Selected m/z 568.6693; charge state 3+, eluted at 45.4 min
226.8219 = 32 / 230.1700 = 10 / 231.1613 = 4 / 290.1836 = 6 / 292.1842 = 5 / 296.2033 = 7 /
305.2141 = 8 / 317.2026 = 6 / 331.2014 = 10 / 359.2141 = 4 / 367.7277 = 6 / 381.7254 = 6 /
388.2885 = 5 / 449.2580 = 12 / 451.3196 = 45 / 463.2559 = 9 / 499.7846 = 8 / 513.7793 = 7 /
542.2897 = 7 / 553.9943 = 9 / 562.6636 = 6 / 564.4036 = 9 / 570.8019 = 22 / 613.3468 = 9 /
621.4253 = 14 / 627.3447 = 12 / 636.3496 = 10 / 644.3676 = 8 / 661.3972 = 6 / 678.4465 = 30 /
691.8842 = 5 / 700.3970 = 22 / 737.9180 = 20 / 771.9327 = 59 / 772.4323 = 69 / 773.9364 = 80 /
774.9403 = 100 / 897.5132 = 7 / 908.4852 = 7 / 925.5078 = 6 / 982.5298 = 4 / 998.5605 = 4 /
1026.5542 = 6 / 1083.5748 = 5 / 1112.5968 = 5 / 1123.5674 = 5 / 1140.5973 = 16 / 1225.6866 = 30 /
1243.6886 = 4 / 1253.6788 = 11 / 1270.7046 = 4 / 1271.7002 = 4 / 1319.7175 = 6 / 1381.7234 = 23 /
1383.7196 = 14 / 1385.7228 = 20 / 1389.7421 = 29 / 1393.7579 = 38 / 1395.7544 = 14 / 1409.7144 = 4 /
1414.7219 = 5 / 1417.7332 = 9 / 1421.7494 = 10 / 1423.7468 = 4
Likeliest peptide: [+304.2071]-RAETYTGGLK[+304.2071]
P(correct): 99%
Molecular formula: C63[13C]14H128N16[15N]4O22 | Calculated mass: 1702.9863 Da | Precursor error: -0.1 ppm | Matched intensity: 32% | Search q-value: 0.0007 | Precursor neutral mass: 1702.986 Da
Annotated peaks: 231.1613 (b1²⁺), 305.2141 (whole tag), 331.2014 (b3²⁺), 381.7254 (b4²⁺), 451.3196 (y1), 463.2559 (b5²⁺), 513.7793 (b6²⁺), 542.2897 (b7²⁺), 562.6636 (precursor-H2O³⁺), 564.4036 (y2), 570.8019 (b8²⁺), 613.3468 (y9-H2O²⁺), 621.4253 (y3), 627.3447 (b9²⁺), 644.3676 (b3-NH3), 661.3972 (b3), 678.4465 (y4), 897.5132 (a5), 908.4852 (b5-NH3), 925.5078 (b5), 998.5605 (a6), 1026.5542 (b6), 1083.5748 (b7), 1112.5968 (a8), 1123.5674 (b8-NH3), 1140.5973 (b8), 1225.6866 (a9), 1243.6886 (y9), 1253.6788 (b9)

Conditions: Digestion was done with trypsin. Data were collected on Orbitrap Fusion Lumos.